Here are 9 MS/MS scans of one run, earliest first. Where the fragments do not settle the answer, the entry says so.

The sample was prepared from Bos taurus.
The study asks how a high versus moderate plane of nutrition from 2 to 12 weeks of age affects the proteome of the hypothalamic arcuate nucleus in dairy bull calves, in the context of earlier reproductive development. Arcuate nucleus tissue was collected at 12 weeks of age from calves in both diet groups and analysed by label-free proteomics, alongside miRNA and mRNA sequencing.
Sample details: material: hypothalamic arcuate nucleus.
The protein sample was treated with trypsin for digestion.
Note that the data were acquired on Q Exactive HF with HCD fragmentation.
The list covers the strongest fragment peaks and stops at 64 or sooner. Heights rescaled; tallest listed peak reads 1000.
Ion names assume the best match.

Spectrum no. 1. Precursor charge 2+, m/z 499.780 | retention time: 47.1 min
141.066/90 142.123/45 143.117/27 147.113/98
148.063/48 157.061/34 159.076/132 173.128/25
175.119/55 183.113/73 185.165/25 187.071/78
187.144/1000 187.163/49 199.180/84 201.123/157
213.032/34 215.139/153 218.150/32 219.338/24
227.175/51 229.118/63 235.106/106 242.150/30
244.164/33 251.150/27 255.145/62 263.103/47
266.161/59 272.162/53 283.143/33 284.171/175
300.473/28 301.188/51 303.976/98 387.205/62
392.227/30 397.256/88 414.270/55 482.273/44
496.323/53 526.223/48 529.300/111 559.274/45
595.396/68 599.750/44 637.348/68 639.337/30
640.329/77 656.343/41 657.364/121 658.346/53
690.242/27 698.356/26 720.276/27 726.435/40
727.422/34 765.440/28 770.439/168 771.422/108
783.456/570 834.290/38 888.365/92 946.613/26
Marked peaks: y1 (147.113), a2 (201.123), b2 (229.118), y2 (244.164), y3 (301.188), y4 (414.270), y5 (529.300), y6-NH3 (640.329), y6 (657.364), y7 (770.439)
Match: EVLQN[+0.9840]LGPK (prob. 98%)
Theoretical neutral mass: 997.5444 Da
Explained intensity: 17%
Protein match: DPYSL3 protein (DPYSL3, A7MBI5)
Location: 117-125
Order taken from the database: E1-V2

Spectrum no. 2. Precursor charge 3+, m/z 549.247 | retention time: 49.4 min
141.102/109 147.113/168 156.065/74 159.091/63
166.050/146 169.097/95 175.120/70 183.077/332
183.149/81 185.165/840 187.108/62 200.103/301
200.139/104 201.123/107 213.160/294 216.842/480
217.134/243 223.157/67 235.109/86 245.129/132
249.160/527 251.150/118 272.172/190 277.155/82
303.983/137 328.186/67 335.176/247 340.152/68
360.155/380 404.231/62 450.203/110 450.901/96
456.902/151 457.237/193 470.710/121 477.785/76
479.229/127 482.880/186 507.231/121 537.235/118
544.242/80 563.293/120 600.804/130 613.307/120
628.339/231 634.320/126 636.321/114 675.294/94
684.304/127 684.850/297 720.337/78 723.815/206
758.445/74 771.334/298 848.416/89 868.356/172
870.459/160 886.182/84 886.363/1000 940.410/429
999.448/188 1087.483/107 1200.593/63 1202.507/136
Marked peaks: y1 (147.113), b2-NH3 (183.077), b2 (200.103), y8++ (470.710), y12+++ (482.880), y9++ (544.242), y5 (613.307), y11++ (675.294), y12++ (723.815), y8 (940.410), y9 (1087.483), y10 (1202.507)
Match: AQPFDFPDDHQNSK (prob. 99%)
Theoretical neutral mass: 1644.7168 Da
Explained intensity: 20%
Protein match: Gap junction alpha-1 protein (GJA1, P18246)
Location: 333-346
Order taken from the database: A1-Q2, P7-D9, H10-S13

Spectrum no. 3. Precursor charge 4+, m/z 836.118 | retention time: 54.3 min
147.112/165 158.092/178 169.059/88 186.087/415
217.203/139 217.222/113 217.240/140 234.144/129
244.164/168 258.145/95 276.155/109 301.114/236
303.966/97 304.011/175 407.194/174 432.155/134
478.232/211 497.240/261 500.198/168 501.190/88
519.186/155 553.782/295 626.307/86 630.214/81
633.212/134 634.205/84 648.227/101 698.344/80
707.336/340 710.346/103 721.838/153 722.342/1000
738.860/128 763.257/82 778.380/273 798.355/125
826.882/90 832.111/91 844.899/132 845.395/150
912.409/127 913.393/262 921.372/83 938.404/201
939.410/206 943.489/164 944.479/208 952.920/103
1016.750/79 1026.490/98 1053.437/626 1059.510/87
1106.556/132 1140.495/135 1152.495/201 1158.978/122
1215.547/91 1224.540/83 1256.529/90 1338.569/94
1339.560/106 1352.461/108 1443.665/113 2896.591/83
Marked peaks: y1 (147.112), y2 (234.144), b9++ (497.240), b10++ (553.782), y5 (626.307), b6 (698.344), b13++ (710.346), b14++ (738.860), b15-H2O++ (778.380), y7 (798.355), b16++ (844.899), b16++ iso1 (845.395), y8 (913.393), b18-H2O++ (952.920), y9 (1026.490), b10 (1106.556), y11 (1256.529)
Match: SRLPEDSHALPTDGPDM[+15.9949]SYDDLN[+0.9840]GDTYQSK (prob. 75%)

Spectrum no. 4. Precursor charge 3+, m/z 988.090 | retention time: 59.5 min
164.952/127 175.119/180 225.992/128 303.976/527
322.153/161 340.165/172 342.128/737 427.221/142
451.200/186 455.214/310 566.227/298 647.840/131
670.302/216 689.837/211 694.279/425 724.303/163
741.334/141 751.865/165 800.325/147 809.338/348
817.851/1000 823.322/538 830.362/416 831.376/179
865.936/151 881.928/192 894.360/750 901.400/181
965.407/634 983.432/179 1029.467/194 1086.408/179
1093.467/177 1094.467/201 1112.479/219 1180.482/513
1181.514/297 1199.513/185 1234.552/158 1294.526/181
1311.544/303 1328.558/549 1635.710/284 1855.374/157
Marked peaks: y1 (175.119), y2 (322.153), internal PED (342.128), y3 (451.200), internal PEDL (455.214), y4 (566.227), internal PEDLSQ (670.302), y5 (694.279), y14-NH3++ (809.338), y14++ (817.851), y6 (823.322), y7-CH4SO (830.362), y7 (894.360), y8-CH4SO (901.400), y8 (965.407), y9 (1093.467), y9 iso1 (1094.467), y10 (1180.482), b11-H2O (1181.514), b11 (1199.513), b12-NH3 (1311.544), b12 (1328.558)
Match: SEPNQTENDALEPEDLSQAAEQDEM[+15.9949]R (prob. 90%)
Theoretical neutral mass: 2961.2418 Da
Explained intensity: 68%
Protein match: Somatostatin (SST, F1N145)
Location: 58-83
Order taken from the database: S1-L11, P13-L16

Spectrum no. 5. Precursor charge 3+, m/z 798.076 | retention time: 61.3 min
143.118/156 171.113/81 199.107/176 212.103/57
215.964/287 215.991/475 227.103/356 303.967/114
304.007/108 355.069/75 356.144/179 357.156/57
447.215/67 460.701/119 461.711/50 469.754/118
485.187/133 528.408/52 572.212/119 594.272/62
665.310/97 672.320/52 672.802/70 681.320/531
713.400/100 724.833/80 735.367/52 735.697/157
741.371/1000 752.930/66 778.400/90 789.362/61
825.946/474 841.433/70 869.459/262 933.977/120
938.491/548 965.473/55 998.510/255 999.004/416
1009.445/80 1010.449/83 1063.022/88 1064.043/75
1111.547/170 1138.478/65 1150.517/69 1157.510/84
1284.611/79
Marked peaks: a2 (143.118), b2 (171.113), internal PEE (356.144), y4 (447.215), y9++ (469.754), internal PEEE (485.187), y21+++ (741.371), y16++ (825.946), y8 (841.433), y17++ (869.459), y18++ (933.977), y9 (938.491), y19++ (998.510), y19++ iso1 (999.004), y20++ (1063.022), y21++ (1111.547)
Match: AVPEEESPPTAAFKPPPSLGNKE (prob. 90%)
Theoretical neutral mass: 2391.1958 Da
Explained intensity: 51%
Protein match: Chromogranin-A (CHGA, P05059)
Location: 240-262
Order taken from the database: A1-V2, P8-K14, P16-L19, G20-E23

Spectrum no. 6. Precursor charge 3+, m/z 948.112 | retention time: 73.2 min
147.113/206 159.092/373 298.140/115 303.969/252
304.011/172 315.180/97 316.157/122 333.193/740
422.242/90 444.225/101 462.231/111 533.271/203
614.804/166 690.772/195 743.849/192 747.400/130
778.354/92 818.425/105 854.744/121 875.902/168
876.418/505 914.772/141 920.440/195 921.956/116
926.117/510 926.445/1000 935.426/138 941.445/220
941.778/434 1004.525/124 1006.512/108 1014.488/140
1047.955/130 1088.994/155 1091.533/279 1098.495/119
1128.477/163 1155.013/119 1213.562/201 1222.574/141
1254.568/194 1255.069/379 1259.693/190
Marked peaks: y1 (147.113), immonium W (159.092), b3-H2O (298.140), y2-H2O (315.180), y2 (333.193), y3-H2O (444.225), y3 (462.231), y4 (533.271), y11++ (614.804), y14++ (743.849), y6 (747.400), b14++ (778.354), y7 (818.425), b9-CH4SO (935.426), prec-H2O+++ (941.445), prec-NH3+++ (941.778), y9 (1004.525), y19++ (1014.488), b21-H2O++ (1088.994), y10 (1091.533), b10 (1128.477), y22++ (1213.562), b24++ (1254.568), b24++ iso1 (1255.069)
Match: VDTVNHM[+15.9949]ADELINSGHSDAATIAEWK as its M+2 isotope (prob. 98%)
Theoretical neutral mass: 2839.3083 Da
Explained intensity: 54%
Protein match: Spectrin beta chain (SPTBN1, A0A3Q1MXU7)
Location: 1754-1779
Order taken from the database: V1-V4, N5-M7, A8-E10, N13-S14, D18-A19, T21-I22

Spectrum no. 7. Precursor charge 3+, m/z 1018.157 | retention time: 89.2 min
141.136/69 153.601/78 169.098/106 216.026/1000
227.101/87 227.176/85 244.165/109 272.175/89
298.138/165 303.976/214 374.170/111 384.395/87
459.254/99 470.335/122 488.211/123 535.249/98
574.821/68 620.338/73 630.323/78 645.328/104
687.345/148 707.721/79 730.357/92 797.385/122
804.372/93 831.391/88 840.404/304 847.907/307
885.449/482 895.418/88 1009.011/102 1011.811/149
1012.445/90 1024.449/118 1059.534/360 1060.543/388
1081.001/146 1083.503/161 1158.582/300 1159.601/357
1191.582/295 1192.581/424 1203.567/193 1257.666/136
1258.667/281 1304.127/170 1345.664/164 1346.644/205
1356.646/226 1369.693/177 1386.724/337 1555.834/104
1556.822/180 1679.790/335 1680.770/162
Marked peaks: b2 (169.098), b3 (298.138), internal PEF (374.170), b6 (645.328), y5 (687.345), y14++ (804.372), y15-NH3++ (831.391), b15++ (847.907), y7 (885.449), prec-NH3+++ (1011.811), b20++ (1083.503), y21++ (1203.567), y12 (1356.646)
Match: APEFSIFVLHAC[+57.0215]AHNPTGTDPTPEQWK as its M+2 isotope (prob. 90%)
Theoretical neutral mass: 3049.4392 Da
Explained intensity: 23%
Protein match: Aspartate aminotransferase, cytoplasmic (GOT1, P33097)
Location: 181-207
Order taken from the database: A1-P2, F4-I6, F7-A13, H14-N15, P16-D20, P21-T22, P23-K27

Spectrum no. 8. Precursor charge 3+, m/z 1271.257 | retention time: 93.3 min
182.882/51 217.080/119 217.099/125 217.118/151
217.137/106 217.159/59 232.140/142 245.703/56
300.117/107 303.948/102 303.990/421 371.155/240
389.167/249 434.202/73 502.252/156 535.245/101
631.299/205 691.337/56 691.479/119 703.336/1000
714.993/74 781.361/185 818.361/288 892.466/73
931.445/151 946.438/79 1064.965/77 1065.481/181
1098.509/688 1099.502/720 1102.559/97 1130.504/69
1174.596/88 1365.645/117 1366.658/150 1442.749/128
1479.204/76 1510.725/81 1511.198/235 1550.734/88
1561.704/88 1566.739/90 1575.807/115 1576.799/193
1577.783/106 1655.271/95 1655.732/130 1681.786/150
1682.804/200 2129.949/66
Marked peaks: b2 (217.080), y2 (232.140), b3-H2O (300.117), b4-H2O (371.155), b4 (389.167), y4 (434.202), b5 (502.252), y5 (535.245), y7 (703.336), y15++ (781.361), y8 (818.361), y9 (931.445), y20++ (1064.965), y21++ (1130.504), y29++ (1510.725), b15 (1550.734), y15 (1561.704), b16 (1681.786), b16 iso1 (1682.804)
Match: DTTAIC[+57.0215]QPSAGVHIVMPGYYSPESM[+15.9949]GLLDPATSDGR as its M+2 isotope (prob. 80%); or DTTAIC[+57.0215]QPSAGVHIVMPGYYSP[+15.9949]ESMGLLDPATSDGR as its M+2 isotope (prob. 10%)
Protein match: Glycerol-3-phosphate dehydrogenase, mitochondrial (GPD2, A6QLU1)
Location: 304-339

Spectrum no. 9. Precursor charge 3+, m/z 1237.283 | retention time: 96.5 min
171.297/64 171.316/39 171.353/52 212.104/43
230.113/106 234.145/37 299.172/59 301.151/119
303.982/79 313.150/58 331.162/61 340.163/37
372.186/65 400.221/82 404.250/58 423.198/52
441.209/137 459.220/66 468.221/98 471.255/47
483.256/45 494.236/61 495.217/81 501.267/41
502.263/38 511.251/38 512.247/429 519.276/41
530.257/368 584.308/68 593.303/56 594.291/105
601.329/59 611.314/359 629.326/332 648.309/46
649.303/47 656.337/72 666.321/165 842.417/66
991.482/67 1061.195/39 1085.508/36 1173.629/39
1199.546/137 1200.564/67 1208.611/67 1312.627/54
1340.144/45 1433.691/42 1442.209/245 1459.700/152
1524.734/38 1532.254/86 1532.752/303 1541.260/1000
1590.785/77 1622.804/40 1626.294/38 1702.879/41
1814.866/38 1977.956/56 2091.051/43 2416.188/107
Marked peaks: b3-H2O (212.104), b3 (230.113), y2 (234.145), internal QAV (299.172), internal ATQ (301.151), b4-H2O (313.150), b4 (331.162), internal PNQ (340.163), internal AATQ (372.186), internal TQAV (400.221), y4 (404.250), internal HDAV (423.198), b5-H2O (441.209), b5 (459.220), internal PNQQ (468.221), y5-H2O (501.267), a6 (502.263), b6-H2O (512.247), y5 (519.276), b6 (530.257), a7 (601.329), b7-H2O (611.314), b7 (629.326), y11-NH3++ (648.309), y6 (656.337), internal PTPNQQ (666.321), y7 (842.417), y9 (1085.508), y10 (1199.546), y20++ (1208.611), y11 (1312.627), y24-NH3++ (1433.691), y24++ (1442.209), y12 (1459.700), y26-H2O++ (1532.254), y26-NH3++ (1532.752), y26++ (1541.260), y27++ (1590.785), y15 (1814.866), y16 (1977.956), y17 (2091.051), y20 (2416.188)
Match: SAATQAVPTPNQQPEVLYNQIFINNEWHDAVSK (prob. 99%)
Theoretical neutral mass: 3708.8172 Da
Explained intensity: 82%
Protein match: Aldehyde dehydrogenase, mitochondrial (ALDH2, P20000)
Location: 22-54
Order taken from the database: S1-A3, P8-T9, P10-Q13, P14-V16, N19-I21, N25-E26, A30-V31, S32-K33